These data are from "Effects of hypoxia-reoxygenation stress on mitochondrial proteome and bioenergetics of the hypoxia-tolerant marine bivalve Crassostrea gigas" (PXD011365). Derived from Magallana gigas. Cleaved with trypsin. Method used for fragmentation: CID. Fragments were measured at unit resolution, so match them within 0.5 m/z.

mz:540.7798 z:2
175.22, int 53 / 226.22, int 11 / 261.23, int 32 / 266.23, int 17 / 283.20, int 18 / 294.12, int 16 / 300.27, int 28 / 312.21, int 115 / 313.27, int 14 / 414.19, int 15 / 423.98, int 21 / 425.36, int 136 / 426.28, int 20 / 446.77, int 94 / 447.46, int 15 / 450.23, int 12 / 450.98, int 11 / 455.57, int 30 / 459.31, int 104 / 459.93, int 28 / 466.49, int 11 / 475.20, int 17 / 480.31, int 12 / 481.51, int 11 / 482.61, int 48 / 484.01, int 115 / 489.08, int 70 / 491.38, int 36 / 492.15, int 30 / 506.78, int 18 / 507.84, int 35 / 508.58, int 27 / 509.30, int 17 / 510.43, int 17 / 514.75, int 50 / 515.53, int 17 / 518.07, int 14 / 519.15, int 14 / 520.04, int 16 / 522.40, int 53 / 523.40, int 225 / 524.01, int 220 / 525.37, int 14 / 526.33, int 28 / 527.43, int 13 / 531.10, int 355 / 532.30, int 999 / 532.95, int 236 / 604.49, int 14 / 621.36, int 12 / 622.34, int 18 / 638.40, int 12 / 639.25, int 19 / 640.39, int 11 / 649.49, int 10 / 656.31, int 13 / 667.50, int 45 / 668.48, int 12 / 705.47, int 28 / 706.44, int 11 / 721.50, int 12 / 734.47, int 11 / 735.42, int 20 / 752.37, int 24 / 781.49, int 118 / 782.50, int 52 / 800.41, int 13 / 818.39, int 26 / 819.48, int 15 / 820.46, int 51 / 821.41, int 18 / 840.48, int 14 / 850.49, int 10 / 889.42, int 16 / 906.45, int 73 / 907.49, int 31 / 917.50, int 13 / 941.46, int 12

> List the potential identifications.
NGQNEIIHR (0.99)

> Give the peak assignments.
175.22: y1 | 312.21: y2 | 425.36: y3 | 667.50: y5 | 781.49: y6 | 484.01: y8 2+ | 300.27: b3 | 906.45: b8 | 526.33: b5-NH3 | 752.37: b7-NH3 | 426.28: y3 isotope | 527.43: b5-NH3 isotope | 668.48: y5 isotope | 782.50: y6 isotope | 907.49: b8 isotope

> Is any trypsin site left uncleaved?
No site was missed.

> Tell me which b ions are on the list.
b3 and b8.